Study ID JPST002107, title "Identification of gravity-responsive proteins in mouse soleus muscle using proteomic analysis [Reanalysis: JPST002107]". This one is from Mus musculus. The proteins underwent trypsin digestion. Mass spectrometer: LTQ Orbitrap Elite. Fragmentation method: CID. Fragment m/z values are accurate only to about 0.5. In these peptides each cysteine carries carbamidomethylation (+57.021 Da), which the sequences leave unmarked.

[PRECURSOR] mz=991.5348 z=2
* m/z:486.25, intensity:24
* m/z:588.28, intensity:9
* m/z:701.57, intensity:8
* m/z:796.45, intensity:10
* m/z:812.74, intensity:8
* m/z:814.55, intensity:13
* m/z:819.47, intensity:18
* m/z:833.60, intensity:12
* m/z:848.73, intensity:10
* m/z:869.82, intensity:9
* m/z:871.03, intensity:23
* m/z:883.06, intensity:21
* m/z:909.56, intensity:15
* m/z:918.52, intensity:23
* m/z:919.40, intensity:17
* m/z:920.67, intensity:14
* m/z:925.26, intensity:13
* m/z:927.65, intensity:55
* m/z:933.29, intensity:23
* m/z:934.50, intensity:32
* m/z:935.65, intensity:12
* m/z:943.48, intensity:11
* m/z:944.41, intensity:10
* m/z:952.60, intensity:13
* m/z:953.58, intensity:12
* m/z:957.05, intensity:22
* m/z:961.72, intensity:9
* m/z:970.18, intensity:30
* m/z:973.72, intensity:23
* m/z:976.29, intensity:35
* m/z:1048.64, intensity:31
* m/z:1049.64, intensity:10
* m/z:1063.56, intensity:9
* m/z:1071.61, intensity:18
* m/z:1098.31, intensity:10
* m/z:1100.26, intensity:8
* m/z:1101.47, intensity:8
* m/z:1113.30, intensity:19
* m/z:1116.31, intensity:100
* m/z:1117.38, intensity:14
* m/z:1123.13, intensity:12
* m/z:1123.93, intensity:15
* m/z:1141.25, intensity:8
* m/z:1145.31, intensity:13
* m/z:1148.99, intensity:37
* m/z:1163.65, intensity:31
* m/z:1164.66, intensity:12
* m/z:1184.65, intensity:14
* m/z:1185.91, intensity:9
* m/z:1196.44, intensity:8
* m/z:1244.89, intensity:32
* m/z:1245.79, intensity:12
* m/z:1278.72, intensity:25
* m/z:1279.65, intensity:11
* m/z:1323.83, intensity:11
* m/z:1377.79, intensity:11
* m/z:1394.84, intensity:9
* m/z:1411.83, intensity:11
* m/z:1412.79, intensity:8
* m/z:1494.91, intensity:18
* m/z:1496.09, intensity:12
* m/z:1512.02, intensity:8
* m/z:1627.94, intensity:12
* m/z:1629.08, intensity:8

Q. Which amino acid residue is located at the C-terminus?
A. K (lysine).

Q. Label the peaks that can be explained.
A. y5 or b5-17 = 588.28, y6 = 701.57, y14^2 = 814.55, b7 = 819.47, b14^2 = 833.60, y15^2 = 871.03, b16^2 or y16-18^2 = 918.52, y16^2 = 927.65, b8 = 934.50, b8 13C = 935.65, y9 = 1048.64, y9 13C = 1049.64, b9 = 1063.56, y10 = 1163.65, y10 13C = 1164.66, y11 = 1278.72, y11 13C = 1279.65, y12 = 1377.79, b12 = 1394.84, y14 = 1627.94, y14 13C = 1629.08

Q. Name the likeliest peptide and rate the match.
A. KLLSYVDDEAFIRDVAK - 99%

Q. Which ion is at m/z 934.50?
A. m/z 934.50 is labelled b8, which refers to the first 8 residues (KLLSYVDD), charge 1+.

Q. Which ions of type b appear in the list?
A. b7, b8, b9, b12 and b14.